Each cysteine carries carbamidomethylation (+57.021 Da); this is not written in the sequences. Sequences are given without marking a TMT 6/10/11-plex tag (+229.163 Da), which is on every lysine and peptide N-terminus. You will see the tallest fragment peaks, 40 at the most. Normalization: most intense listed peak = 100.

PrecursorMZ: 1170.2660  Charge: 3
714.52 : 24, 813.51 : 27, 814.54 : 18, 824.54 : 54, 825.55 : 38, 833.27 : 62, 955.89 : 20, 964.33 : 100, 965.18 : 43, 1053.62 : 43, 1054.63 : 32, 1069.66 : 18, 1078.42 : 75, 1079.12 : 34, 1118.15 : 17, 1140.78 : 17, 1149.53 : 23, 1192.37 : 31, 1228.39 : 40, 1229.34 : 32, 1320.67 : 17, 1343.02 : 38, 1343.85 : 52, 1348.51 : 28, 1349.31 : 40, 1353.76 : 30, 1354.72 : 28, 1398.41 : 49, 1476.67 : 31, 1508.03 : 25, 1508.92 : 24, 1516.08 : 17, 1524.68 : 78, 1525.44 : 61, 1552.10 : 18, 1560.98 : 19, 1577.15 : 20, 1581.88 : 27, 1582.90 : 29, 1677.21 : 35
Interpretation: CAPGVVGPAEADIDFDIIRN(deam)DNDTFTVK
Match probability: 25%
Not ruled out: CAPGVVGPAEADIDFDIIRNDNDTFTVK via the M+1 peak - 10%
Annotation for the first candidate:
m/z 714.52: b5
m/z 813.51: b6
m/z 824.54: y5
m/z 955.89: y14-H2O^2 or y14-NH3^2
m/z 964.33: y14^2
m/z 1053.62: y7
m/z 1054.63: y7 iso1
m/z 1069.66: y16-H2O^2
m/z 1078.42: y16^2
m/z 1149.53: b10-H2O
m/z 1343.02: b23^2
m/z 1348.51: y22^2
m/z 1353.76: b12
m/z 1354.72: b12 iso1
m/z 1398.41: y23^2
m/z 1476.67: y25^2
m/z 1516.08: y26-H2O^2
m/z 1524.68: y26^2
m/z 1581.88: b14
m/z 1582.90: b14 iso1

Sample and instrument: Organism: Homo sapiens. The digest was prepared with trypsin. Spectra were acquired by CID fragmentation; the instrument was Orbitrap Fusion. The fragment scans are low resolution (about ±0.5 m/z).